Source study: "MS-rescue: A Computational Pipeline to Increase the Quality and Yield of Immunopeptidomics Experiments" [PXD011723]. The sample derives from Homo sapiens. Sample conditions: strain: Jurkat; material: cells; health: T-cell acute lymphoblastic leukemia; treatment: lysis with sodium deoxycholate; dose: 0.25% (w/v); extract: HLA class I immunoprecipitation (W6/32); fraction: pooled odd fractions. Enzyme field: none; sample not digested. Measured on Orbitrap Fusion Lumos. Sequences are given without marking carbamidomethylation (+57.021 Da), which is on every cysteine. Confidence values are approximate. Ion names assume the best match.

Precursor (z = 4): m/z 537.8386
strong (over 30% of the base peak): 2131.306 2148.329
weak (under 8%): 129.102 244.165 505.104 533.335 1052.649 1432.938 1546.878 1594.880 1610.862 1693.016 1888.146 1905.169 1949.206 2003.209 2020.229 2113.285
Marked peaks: 244.165 (y2), 1693.016 (y18), 1949.206 (y20), 2020.229 (y21), 1432.938 (b14), 1905.169 (b20), 129.102 (y1-H2O), 2003.209 (y21-NH3), 1888.146 (b20-NH3), 533.335 (prec-H2O^4), 2148.329 (prec)
Match: KAKKPAGAAKKPKKATGAATPK
Confidence in the match: possible, 60%
Observed mass: 2147.325 Da